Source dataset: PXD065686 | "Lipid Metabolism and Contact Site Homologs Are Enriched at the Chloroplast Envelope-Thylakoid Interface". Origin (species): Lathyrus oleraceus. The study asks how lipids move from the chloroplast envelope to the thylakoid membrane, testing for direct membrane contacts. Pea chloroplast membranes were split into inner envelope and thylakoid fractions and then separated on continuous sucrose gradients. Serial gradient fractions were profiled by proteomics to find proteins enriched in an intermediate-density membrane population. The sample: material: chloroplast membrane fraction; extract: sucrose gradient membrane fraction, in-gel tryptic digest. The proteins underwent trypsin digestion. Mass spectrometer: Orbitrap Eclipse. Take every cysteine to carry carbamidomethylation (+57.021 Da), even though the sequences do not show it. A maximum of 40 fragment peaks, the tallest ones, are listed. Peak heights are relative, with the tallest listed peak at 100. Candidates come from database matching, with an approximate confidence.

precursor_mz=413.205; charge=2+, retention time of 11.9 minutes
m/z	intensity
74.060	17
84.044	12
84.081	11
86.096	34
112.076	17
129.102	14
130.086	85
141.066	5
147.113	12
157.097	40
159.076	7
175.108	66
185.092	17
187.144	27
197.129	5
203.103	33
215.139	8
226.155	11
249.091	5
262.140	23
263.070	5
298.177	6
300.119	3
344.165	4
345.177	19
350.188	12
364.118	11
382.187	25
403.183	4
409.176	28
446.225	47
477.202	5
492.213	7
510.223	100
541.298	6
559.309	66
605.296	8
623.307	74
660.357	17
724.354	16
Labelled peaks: 147.113 = y1 | 262.140 = y2 | 409.176 = y3 | 510.223 = y4 | 623.307 = y5 | 724.354 = y6 | 203.103 = b2 | 129.102 = y1-H2O | 130.086 = y1-NH3 | 345.177 = y3-CH4SO | 446.225 = y4-CH4SO | 492.213 = y4-H2O | 559.309 = y5-CH4SO | 605.296 = y5-H2O | 660.357 = y6-CH4SO | 185.092 = b2-H2O | 298.177 = b3-H2O | 74.060 = a1 | 175.108 = a2 | 187.144 = internal TI-CO | 197.129 = internal TI-H2O | 215.139 = internal TI | 249.091 = internal TM[Oxidation] | 263.070 = internal M[Oxidation]D | 364.118 = internal TM[Oxidation]D | 477.202 = internal ITM[Oxidation]D | 84.081 = Imm-K-NH3 | 86.096 = Imm-L/I
Best match: TTITM[Oxidation]DK 99%
Mods: oxidation on M5
Chemical formula: C33H60N8O14S
Calculated monoisotopic mass: 824.3950 Da
Share of listed intensity explained: 84%
Bonds covered: 6 of 6
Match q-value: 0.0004
Precursor neutral mass: 824.395 Da
Order not shown by the fragments: none